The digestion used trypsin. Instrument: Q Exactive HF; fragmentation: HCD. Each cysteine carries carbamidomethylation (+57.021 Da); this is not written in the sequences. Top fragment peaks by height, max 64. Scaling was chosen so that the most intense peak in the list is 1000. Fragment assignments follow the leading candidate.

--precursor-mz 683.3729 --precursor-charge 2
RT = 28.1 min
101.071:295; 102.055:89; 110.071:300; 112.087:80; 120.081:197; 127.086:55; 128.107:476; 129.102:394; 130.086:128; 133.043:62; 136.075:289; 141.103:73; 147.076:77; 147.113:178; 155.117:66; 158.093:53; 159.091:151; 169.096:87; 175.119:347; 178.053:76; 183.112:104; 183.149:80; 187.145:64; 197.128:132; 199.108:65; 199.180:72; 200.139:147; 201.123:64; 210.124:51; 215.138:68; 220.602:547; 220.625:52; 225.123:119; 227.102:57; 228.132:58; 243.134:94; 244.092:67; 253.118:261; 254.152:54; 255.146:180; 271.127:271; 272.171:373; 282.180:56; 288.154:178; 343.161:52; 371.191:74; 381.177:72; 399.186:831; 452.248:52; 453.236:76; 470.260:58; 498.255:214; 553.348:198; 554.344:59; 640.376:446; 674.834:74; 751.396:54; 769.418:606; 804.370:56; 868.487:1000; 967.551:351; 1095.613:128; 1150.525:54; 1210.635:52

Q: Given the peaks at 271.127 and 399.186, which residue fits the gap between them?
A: The match is glutamine (Q): gap 128.059, residue mass 128.059.

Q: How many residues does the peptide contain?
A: Length: 12 residues.

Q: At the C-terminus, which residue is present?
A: Arginine [R].

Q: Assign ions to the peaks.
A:
175.119	y(1) +R
272.171	y(2) +P
553.348	y(5) +PAI
640.376	y(6) +S
769.418	y(7) +E
868.487	y(8) +V
967.551	y(9) +V
1095.613	y(10) +Q
1210.635	y(11) +D
271.127	b(2) +(ac)-LD
399.186	b(3) +Q
498.255	b(4) +V
158.093	y(1)-NH3
255.146	y(2)-NH3
253.118	b(2)-H2O
381.177	b(3)-H2O
128.107	a(1)
243.134	a(2)
371.191	a(3)
470.260	a(4)
141.103	internal PA-CO
169.096	internal PA
200.139	internal QV-CO
228.132	internal QV
244.092	internal DQ
282.180	internal PAI
343.161	internal DQV
101.071	imm. Q
102.055	imm. E
112.087	imm. R-NH3

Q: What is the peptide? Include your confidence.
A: (ac)-LDQVVESPAIPR (prob. 0.85)

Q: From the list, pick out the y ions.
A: y1, y2, y5, y6, y7, y8, y9, y10 and y11.